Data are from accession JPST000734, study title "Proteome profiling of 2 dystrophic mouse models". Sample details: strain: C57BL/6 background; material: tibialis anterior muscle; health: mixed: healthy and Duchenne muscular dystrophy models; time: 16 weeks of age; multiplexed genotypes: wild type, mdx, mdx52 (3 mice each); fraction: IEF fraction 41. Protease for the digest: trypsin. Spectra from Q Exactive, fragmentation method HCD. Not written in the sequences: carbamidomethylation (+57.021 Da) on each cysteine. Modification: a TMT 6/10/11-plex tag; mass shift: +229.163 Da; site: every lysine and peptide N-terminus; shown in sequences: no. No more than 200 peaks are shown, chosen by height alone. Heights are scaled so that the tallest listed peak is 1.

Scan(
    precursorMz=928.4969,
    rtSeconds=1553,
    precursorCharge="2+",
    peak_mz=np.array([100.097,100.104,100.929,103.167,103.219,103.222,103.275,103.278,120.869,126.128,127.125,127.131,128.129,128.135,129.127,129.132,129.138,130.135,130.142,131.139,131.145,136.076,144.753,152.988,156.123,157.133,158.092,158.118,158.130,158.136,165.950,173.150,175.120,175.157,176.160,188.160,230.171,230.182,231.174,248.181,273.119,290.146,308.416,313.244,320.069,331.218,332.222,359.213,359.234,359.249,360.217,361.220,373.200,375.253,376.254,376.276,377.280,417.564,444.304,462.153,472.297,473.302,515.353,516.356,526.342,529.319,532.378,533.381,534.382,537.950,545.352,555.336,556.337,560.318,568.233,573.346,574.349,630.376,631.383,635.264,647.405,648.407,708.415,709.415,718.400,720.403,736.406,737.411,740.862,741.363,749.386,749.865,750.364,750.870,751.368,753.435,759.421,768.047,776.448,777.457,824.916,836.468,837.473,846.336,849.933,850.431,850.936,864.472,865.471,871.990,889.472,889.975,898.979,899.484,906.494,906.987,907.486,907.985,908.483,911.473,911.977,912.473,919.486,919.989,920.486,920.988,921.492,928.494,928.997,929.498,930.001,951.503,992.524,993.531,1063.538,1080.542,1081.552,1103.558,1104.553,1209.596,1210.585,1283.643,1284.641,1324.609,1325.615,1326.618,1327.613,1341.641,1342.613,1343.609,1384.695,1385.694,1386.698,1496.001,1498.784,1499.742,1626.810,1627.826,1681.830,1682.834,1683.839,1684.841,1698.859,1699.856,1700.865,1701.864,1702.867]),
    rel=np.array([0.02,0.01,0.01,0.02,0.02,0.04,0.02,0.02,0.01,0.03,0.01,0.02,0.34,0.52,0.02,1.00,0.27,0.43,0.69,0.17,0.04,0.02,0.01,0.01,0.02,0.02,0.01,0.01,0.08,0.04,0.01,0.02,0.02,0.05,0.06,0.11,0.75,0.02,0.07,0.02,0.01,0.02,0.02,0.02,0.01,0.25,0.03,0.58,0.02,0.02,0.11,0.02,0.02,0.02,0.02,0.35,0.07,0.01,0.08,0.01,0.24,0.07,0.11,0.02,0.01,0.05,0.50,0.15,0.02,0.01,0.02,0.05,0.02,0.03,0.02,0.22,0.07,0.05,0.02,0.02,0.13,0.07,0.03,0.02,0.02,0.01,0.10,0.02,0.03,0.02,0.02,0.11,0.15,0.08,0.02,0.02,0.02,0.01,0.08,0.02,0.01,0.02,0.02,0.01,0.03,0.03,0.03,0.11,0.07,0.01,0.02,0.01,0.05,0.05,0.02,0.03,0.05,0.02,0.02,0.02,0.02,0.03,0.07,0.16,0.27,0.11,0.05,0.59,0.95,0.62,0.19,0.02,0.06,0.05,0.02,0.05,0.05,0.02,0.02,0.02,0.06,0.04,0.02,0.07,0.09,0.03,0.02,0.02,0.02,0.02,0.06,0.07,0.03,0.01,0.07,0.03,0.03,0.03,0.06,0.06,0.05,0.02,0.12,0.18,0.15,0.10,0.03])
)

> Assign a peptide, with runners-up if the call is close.
ELTYQSEEDRK (0.99)

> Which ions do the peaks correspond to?
tag reporter 126.128 | tag reporter 127.125 | tag reporter 127.131 | tag reporter 128.129 | tag reporter 128.135 | tag reporter 129.127 | tag reporter 129.132 | tag reporter 129.138 | tag reporter 130.135 | tag reporter 130.142 | tag reporter 131.139 | tag reporter 131.145 | imm Y 136.076 | whole tag 230.171 | whole tag isotope 231.174 | a1 331.218 | a1 isotope 332.222 | b1 359.213 | y1-NH3 359.249 | b1 isotope 360.217 | b1 2nd isotope 361.220 | y1 376.276 | y1 isotope 377.280 | a2 444.304 | b2 472.297 | b2 isotope 473.302 | y2-NH3 515.353 | y2-NH3 isotope 516.356 | y2 532.378 | y2 isotope 533.381 | y2 2nd isotope 534.382 | a3 545.352 | b3-H2O 555.336 | b3-H2O isotope 556.337 | b3 573.346 | b3 isotope 574.349 | y3-NH3 630.376 | y3-NH3 isotope 631.383 | y3 647.405 | y3 isotope 648.407 | a4 708.415 | a4 isotope 709.415 | b4-H2O 718.400 | b4 736.406 | b4 isotope 737.411 | b10++ 740.862 | b10++ isotope 741.363 | y10++ 749.386 | y4-NH3 759.421 | y4 776.448 | y4 isotope 777.457 | a5 836.468 | b5 864.472 | b5 isotope 865.471 | precursor-H2O++ 919.486 | precursor-NH3++ 919.989 | precursor-NH3++ isotope 920.486 | precursor-NH3++ 2nd isotope 920.988 | precursor-NH3++ 3rd isotope 921.492 | precursor++ 928.494 | precursor++ isotope 928.997 | precursor++ 2nd isotope 929.498 | precursor++ 3rd isotope 930.001 | b6 951.503 | y6 992.524 | y6 isotope 993.531 | b7 1080.542 | b7 isotope 1081.552 | y7-NH3 1103.558 | b8 1209.596 | y8 1283.643 | y8 isotope 1284.641 | b9 1324.609 | b9 isotope 1325.615 | b9 2nd isotope 1326.618 | b9 3rd isotope 1327.613 | y9 1384.695 | y9 isotope 1385.694 | y9 2nd isotope 1386.698

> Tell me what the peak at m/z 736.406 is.
Identity of m/z 736.406: b4 - the first 4 residues (ELTY), charge 1+.

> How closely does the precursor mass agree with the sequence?
+3.4 ppm, based on a calculated m/z of 928.4937.

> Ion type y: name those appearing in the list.
y1, y2, y3, y4, y6, y8, y9 and y10.

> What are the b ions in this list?
b1, b2, b3, b4, b5, b6, b7, b8, b9 and b10.